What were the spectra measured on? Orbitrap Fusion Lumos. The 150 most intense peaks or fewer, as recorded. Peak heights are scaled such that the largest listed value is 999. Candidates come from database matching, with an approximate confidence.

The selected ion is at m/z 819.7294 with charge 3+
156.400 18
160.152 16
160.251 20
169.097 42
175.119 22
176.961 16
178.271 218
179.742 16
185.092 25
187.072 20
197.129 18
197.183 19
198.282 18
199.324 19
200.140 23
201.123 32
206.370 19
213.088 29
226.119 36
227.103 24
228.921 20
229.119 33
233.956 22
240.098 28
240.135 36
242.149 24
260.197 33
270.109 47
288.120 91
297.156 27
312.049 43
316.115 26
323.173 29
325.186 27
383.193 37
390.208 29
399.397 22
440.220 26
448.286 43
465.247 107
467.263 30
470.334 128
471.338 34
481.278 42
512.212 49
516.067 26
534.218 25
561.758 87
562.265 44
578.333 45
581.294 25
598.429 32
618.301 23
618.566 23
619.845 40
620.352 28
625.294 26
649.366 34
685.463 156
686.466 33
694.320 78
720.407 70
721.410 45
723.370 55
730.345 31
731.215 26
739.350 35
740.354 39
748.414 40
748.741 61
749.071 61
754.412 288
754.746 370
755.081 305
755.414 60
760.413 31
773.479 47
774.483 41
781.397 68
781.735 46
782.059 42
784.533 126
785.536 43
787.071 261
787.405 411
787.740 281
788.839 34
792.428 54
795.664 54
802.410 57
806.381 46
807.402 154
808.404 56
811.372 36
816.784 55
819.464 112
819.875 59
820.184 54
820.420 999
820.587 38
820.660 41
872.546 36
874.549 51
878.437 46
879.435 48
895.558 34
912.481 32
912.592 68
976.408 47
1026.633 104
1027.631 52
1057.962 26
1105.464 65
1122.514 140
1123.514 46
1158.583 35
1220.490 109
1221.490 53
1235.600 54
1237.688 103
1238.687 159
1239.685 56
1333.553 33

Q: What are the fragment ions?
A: y2+ 260.197, int AED 316.115, y8-NH3++ 448.286, y4+ 470.334, y4+ iso1 471.338, b4-H3PO4+ 512.212, y5+ 598.429, b5-H3PO4+ 625.294, y6+ 685.463, y6+ iso1 686.466, y7+ 784.533, y7+ iso1 785.536, precursor-H3PO4+++ 787.071, precursor-H3PO4+++ iso1 787.405, precursor-H3PO4+++ iso2 787.740, y8-NH3+ 895.558, y8+ 912.592, b8-H3PO4+ 976.408, y9+ 1026.633, y9+ iso1 1027.631, b9-H3PO4+ 1105.464, b10-H3PO4+ 1220.490, b10-H3PO4+ iso1 1221.490, b11-H3PO4+ 1333.553

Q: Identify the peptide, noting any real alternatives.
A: [+42.0106]-S[+79.9663]REDLS[+79.9663]IAEDLNQVSKPLLK
Chance of being right: 99%

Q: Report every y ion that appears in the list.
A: y2, y4, y5, y6, y7, y8 and y9.

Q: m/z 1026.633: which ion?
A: You are looking at y9+ at m/z 1026.633, which corresponds to the last 9 residues (NQVSKPLLK), charge 1+.

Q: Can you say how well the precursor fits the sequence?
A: The deviation from the calculated m/z of 819.7273 is +2.5 ppm.